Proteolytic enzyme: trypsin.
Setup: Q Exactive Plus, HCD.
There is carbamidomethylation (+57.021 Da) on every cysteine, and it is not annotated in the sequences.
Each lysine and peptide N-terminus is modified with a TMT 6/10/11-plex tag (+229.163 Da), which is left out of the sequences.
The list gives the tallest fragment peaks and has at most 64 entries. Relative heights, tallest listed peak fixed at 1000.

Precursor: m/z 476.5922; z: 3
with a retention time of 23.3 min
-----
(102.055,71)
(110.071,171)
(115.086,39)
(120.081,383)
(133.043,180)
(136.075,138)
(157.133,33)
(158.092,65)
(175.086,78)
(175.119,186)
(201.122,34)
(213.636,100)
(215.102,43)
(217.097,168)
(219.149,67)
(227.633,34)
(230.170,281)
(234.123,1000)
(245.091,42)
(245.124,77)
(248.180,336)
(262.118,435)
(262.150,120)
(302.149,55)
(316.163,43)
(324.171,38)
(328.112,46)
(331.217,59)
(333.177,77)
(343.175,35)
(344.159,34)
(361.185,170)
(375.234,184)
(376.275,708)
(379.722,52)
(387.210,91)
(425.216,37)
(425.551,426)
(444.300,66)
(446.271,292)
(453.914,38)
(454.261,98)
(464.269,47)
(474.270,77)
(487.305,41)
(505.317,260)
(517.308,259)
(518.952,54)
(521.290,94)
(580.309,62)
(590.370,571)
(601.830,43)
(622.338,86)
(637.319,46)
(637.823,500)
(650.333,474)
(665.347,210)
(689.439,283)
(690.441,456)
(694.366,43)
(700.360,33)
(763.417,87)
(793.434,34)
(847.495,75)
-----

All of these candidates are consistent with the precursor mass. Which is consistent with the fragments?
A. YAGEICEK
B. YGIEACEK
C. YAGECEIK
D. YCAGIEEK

Option A.

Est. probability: 99%
Fragment assignments:
- y1, 376.275
- b4, 650.333
- cleaved tag, 230.170
- y2, 505.317
- y3, 665.347
- imm. C(cam), 133.043
- imm. Y, 136.075
- b3, 521.290
- b5, 763.417
- a4, 622.338
- y3 2+, 333.177
- imm. E, 102.055
- b2, 464.269
- y2-H2O, 487.305
- y3-H2O 2+, 324.171